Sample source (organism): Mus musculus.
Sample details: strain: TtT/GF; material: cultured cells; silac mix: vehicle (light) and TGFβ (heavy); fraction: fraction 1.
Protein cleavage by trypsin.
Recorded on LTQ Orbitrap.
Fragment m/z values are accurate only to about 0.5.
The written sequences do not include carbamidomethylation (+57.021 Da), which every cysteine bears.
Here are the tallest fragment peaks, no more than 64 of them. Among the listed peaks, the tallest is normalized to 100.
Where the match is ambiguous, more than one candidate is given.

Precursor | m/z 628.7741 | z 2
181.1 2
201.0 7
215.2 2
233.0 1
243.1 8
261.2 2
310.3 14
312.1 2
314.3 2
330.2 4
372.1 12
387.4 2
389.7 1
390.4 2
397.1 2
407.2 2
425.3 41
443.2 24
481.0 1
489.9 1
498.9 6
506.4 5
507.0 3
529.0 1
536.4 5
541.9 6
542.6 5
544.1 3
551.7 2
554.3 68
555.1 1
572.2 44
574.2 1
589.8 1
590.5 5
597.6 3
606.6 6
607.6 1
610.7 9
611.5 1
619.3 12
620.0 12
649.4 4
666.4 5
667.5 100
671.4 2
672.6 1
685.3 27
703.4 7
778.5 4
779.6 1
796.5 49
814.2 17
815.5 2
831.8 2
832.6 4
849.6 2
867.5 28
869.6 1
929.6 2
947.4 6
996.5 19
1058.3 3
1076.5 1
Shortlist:
#1 EMEAELEDER(+6.02), probability 0.99
Mods: a heavy SILAC label on R10 | Chemical formula: C43[13C]6H79N13O23S | Theoretical neutral mass: 1255.5334 Da | Explained intensity: 79% | Bond coverage: 8 of 9 | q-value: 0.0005 | Protein match: Myosin-9 (Myh9, Q8VDD5) | Location: 1593-1602 | Protein's organism: Mus musculus | Stretches of unproven order: E1-M2
Explained peaks: y2 (310.3) | y3 (425.3) | y4 (554.3) | y5 (667.5) | y6 (796.5) | y7 (867.5) | y8 (996.5) | y8++ (498.9) | b5 (590.5) | b6 (703.4) | b7 (832.6) | b8 (947.4) | b9 (1076.5) | y4-H2O (536.4) | y5-H2O (649.4) | y6-H2O (778.5) | b2-H2O (243.1) | b3-H2O (372.1) | b4-H2O (443.2) | b5-H2O (572.2) | b6-H2O (685.3) | precursor-H2O++ (619.3) | y4 isotope (555.1) | y6-H2O isotope (779.6)